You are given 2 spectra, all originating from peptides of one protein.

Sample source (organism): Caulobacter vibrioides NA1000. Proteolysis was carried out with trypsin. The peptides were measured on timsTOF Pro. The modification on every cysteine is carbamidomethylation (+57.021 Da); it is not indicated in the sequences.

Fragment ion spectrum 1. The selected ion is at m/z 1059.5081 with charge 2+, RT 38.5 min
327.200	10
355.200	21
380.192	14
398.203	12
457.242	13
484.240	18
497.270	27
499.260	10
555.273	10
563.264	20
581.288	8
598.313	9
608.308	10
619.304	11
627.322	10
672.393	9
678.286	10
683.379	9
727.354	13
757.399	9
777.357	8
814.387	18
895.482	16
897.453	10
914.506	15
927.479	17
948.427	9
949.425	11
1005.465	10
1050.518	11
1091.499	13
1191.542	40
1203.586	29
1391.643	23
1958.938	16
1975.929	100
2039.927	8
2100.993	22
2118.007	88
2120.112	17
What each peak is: 563.264 y(5)+ | 678.286 y(6)+ | 777.357 y(7)+ | 1005.465 y(9)+ | 1191.542 y(11)+ | 1391.643 y(13)+ | 1975.929 y(19)+ | 398.203 b(5)+ | 497.270 b(6)+ | 727.354 b(8)+ | 814.387 b(9)+ | 927.479 b(10)+ | 499.260 y(5)-CH4SO+ | 380.192 b(5)-H2O+ | 608.308 b(7)-H2O+ | 2118.007 precursor+ | 355.200 internal PSAV | 484.240 internal PSAVE
Candidate: AAPSAVETSLADLDVDGM[Oxidation]SPR (confidence 99%)

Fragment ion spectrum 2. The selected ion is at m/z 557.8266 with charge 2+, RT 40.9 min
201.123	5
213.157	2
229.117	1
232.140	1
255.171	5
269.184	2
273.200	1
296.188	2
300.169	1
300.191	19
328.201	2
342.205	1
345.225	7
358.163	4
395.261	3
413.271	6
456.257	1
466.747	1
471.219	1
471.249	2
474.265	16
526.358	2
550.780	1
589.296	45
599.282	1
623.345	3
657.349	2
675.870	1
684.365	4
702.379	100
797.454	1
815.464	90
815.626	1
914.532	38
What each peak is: 232.140 y(2)+ | 345.225 y(3)+ | 474.265 y(4)+ | 589.296 y(5)+ | 702.379 y(6)+ | 815.464 y(7)+ | 914.532 y(8)+ | 201.123 b(2)+ | 300.191 b(3)+ | 413.271 b(4)+ | 526.358 b(5)+ | 328.201 y(3)-NH3+ | 456.257 y(4)-H2O+ | 684.365 y(6)-H2O+ | 797.454 y(7)-H2O+ | 395.261 b(4)-H2O+ | 229.117 internal LD | 342.205 internal ILD | 358.163 internal LDE
Candidate: SLVILDEIGR (confidence 99%)

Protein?
DNA mismatch repair protein MutS (mutS, Q9AC54).

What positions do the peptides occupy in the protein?
SLVILDEIGR (729-738), AAPSAVETSLADLDVDGMSPR (868-888).

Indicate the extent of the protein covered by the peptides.
The sequence coverage is 31 of 903 residues, equal to 3%.